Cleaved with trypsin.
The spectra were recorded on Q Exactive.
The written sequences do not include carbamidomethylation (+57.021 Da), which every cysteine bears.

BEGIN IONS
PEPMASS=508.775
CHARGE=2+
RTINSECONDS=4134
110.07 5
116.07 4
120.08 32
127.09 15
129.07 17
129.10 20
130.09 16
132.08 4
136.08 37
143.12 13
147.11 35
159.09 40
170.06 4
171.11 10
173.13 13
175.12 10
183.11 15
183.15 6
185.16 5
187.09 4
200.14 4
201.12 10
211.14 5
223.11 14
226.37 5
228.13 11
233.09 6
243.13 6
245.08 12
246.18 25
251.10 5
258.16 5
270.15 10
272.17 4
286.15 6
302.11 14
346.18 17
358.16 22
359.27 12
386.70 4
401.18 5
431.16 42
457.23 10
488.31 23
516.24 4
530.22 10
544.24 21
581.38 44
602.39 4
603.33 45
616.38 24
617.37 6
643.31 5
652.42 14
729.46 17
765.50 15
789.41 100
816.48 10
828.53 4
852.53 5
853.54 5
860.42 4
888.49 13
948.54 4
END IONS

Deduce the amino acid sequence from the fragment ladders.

The precursor appears at m/z 508.775 with charge 2+; its neutral mass is 1015.535 Da.

y series, read from the C-terminus, beginning at water plus a proton (19.018):
y1 147.11: +128.09 = K
y2 246.18: +99.07 = V
y3 359.27: +113.09 = L/I
y4 488.31: +129.04 = E
y5 603.33: +115.02 = D
y6 789.41: +186.08 = W
y7 888.49: +99.08 = V
From the last y ion to the whole peptide (MH+): 128.05 = a gap that could be Q, or A + G

The b ions, taken from the N-terminus, build up from a proton (1.007):
b 129.07: +128.06 = a gap that could be Q, or A + G
b 228.13: +99.06 = V

Reading, N- to C-terminus: <gap 128.06>VWDELVK (unresolved stretches are given as masses). L stands for leucine or isoleucine, which have the same mass.

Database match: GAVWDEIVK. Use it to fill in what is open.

128.06 Da is GA, whose residues add up to 128.059.
The whole peptide comes to 1015.534 Da, against 1015.535 measured.

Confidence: 0.99
Peak annotations:
y1	147.11
y2	246.18
y3	359.27
y4	488.31
y5	603.33
y6	789.41
y7	888.49
b2	129.07
b3	228.13
y1-H2O	129.10
y1-NH3	130.09
y6-NH3^2	386.70
a3	200.14
int. DEI	358.16
int. VWD	401.18
int. WDE	431.16
int. DEIV	457.23
int. VWDE	530.22
int. WDEI	544.24
Imm-W	159.09
Likely also present: YSLAPLVPR/2 at m/z 508.30, with y1 175.12, b2 251.10, y2 272.17, y5 581.38, y6 652.42, y7 765.50, y8 852.53